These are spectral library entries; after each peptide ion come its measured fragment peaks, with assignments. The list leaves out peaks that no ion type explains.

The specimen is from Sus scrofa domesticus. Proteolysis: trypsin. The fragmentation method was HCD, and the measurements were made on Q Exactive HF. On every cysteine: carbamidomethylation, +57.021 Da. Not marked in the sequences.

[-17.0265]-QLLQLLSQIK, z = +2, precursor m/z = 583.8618
84.05 11 a1
86.10 100 L/I immonium
101.07 31 Q immonium
129.10 15 y1-H2O
147.11 12 y1
242.15 19 int(LQ)
260.20 18 y2
329.18 8 int(LSQ)
338.21 20 b3
355.23 14 int(LLQ)
406.26 20 y7-H2O^2
466.27 15 b4
475.29 36 y4
588.37 17 y5
701.45 22 y6
812.48 12 y7-NH3
829.51 14 y7
Confidence: firm, 99%

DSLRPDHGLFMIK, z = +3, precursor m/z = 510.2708
110.07 58 H immonium
120.08 36 F immonium
129.10 40 y1-H2O
130.09 49 y1-NH3
147.11 49 y1
175.07 12 a2
260.20 15 y2
318.18 17 int(GLF)
391.24 5 y3
402.19 5 b7-H2O^2
411.20 26 b7^2
430.71 11 b8-H2O^2
439.71 100 b8^2
472.26 13 b4
487.25 8 b9-H2O^2
496.25 82 b9^2
560.78 6 b10-H2O^2
569.30 8 b5
569.79 46 b10^2
684.33 38 b6
991.49 6 b9
Confidence: firm, 99%

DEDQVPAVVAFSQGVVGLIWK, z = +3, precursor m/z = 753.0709
159.09 21 W immonium
169.10 36 int(PA)
200.14 17 int(QV-CO)
217.08 43 a2
228.14 23 int(QV)
244.09 49 int(DQ)
245.08 80 b2
268.17 62 int(VPA)
285.16 26 int(QGV)
333.19 58 y2
360.10 42 b3
438.27 25 int(PAVVA)
446.28 36 y3
488.16 100 b4
587.23 55 b5
616.38 58 y5
715.45 39 y6
755.32 39 b7
854.39 56 b8
871.54 66 y8
982.58 27 y9-NH3
1086.62 59 y10
Confidence: firm, 99%

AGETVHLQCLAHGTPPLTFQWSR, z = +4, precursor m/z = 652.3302
262.15 23 y2
276.13 11 int(FQ)
279.64 13 y4-H2O^2
308.20 21 int(PPL)
409.25 10 int(TPPL)
431.21 9 y3-NH3
448.23 99 y3
557.30 11 y9-H2O^2
558.28 14 y4-H2O
559.27 33 y4-NH3
576.29 94 y4
595.28 16 b6
659.32 10 b12^2
687.83 16 b13^2
706.34 9 y5-NH3
708.37 10 b7
723.36 100 y5
729.35 46 b14-H2O^2
738.36 75 b14^2
786.89 9 b15^2
824.41 73 y6
835.41 14 b16^2
836.42 15 b8
933.46 11 b18-H2O^2
996.46 9 b9
1016.53 11 y8-H2O
1180.59 17 b11
1457.69 12 b14-H2O
1475.71 28 b14
Confidence: firm, 99%

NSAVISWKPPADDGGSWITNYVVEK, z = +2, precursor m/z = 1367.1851
202.08 20 b2
245.13 8 a3
258.14 13 y2-H2O
273.12 47 b3
276.16 8 y2
315.18 13 int(WK)
344.19 8 a4
355.16 9 b4-NH3
372.19 70 b4
375.22 16 y3
379.16 7 int(TNY)
474.29 9 y4
485.27 21 b5
554.30 16 b6-H2O
572.30 16 b6
637.36 10 y5
740.37 13 b7-H2O
852.44 15 y7
924.44 15 y17^2
983.52 9 b9
1352.68 22 y12
1358.65 8 prec-NH3^2
1381.68 7 b13
1467.70 11 y13
1750.81 10 y16
1751.83 12 y16+i
1829.87 16 y17-H2O
1847.88 100 y17
Confidence: firm, 99%

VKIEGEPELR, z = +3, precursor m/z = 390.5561
84.04 35 E-H2O immonium
84.08 57 K-NH3 immonium
86.10 68 L/I immonium
102.06 58 E immonium
158.09 15 y1-NH3
175.12 45 y1
228.17 15 b2
257.65 100 y4^2
271.18 11 y2-NH3
288.20 91 y2
298.10 6 int(EGE-H2O)
300.15 6 int(IEG)
316.11 6 int(EGE)
323.24 4 b3-H2O
341.25 4 b3
399.23 18 y3-H2O
417.25 53 y3
428.25 7 int(KIEG)
497.27 9 y4-NH3
514.30 100 y4
527.32 5 b5
625.33 5 y5-H2O
682.35 7 y6-H2O
700.36 4 y6
829.40 5 y7
Confidence: firm, 99%